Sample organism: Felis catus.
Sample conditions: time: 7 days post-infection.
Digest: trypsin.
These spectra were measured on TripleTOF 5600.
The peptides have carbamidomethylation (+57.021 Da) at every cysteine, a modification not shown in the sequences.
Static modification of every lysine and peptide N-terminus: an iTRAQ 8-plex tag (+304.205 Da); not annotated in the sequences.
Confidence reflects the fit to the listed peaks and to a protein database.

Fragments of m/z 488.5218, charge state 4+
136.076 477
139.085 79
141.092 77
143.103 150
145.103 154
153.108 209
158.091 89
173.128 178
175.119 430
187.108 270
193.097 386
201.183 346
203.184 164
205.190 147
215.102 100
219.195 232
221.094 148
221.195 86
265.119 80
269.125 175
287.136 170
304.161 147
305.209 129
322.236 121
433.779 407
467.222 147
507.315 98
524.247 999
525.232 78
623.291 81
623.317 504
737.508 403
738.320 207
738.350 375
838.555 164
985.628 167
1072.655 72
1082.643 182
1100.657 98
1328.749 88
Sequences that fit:
1. KEFSIDVGYER, 0.99
Formula: C74[13C]14H139N21[15N]2O26 | Bonds covered: 10 of 10 | From protein: Actin related protein 3 (ACTR3, A0ABI7YX96) | Protein positions: 435-445 | Order not shown by the fragments: none
Matched peaks:
136.076 477 Imm-Y
139.085 79 ?
141.092 77 ?
143.103 150 ?
145.103 154 ?
153.108 209 ?
158.091 89 y1-NH3
173.128 178 ?
175.119 430 y1
187.108 270 internal DV-CO
193.097 386 internal GY-CO
201.183 346 ?
203.184 164 ?
205.190 147 ?
215.102 100 internal DV
219.195 232 ?
221.094 148 internal GY
221.195 86 ?
265.119 80 ?
269.125 175 ?
287.136 170 y2-NH3
304.161 147 y2
305.209 129 ?
322.236 121 ?
433.779 407 b2++
467.222 147 y3
507.315 98 b3++
524.247 999 y4
525.232 78 ?
623.291 81 ?
623.317 504 y5
737.508 403 b1
738.320 207 ?
738.350 375 y6
838.555 164 a2
985.628 167 a3
1072.655 72 a4
1082.643 182 b4-H2O
1100.657 98 b4
1328.749 88 b6